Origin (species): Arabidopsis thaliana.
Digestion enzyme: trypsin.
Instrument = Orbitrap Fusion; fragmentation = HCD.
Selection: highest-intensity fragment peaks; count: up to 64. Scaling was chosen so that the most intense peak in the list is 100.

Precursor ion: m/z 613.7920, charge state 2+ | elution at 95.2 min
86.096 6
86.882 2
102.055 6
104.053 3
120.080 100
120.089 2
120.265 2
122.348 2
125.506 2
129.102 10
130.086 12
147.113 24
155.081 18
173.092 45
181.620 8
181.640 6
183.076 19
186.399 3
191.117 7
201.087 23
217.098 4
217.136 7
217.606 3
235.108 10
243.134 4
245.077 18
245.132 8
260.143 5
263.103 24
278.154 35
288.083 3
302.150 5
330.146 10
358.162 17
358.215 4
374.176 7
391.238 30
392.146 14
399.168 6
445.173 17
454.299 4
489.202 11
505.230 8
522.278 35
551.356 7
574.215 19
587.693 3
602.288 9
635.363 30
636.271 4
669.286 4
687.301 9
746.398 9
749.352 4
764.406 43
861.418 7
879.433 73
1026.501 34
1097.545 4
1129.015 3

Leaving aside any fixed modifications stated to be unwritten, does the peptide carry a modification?
No, nothing to report.

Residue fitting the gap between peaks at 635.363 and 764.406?
A gap of 129.043 fits glutamate (E), residue mass 129.043.

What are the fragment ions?
147.113 [y1] | 278.154 [y2] | 391.238 [y3] | 522.278 [y4] | 635.363 [y5] | 764.406 [y6] | 879.433 [y7] | 1026.501 [y8] | 1097.545 [y9] | 201.087 [b2] | 129.102 [y1-H2O] | 130.086 [y1-NH3] | 260.143 [y2-H2O] | 746.398 [y6-H2O] | 861.418 [y7-H2O] | 183.076 [b2-H2O] | 330.146 [b3-H2O] | 445.173 [b4-H2O] | 574.215 [b5-H2O] | 687.301 [b6-H2O] | 102.055 [a1] | 173.092 [a2] | 217.136 [int(LM-CO)] | 235.108 [int(FD-CO)] | 243.134 [int(EL)] | 245.077 [int(DE)] | 245.132 [int(LM)] | 263.103 [int(FD)] | 358.162 [int(DEL)] | 358.215 [int(LML)] | 374.176 [int(ELM)] | 392.146 [int(FDE)] | 489.202 [int(DELM)] | 505.230 [int(FDEL)] | 86.096 [L/I immonium] | 104.053 [M immonium] | 120.080 [F immonium]

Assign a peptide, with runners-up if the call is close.
EAFDELMLMK - 99%

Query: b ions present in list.
b2.

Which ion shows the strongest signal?
The ion F immonium gives the peak at m/z 120.080; it corresponds to the immonium ion of phenylalanine.

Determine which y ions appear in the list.
y1, y2, y3, y4, y5, y6, y7, y8 and y9.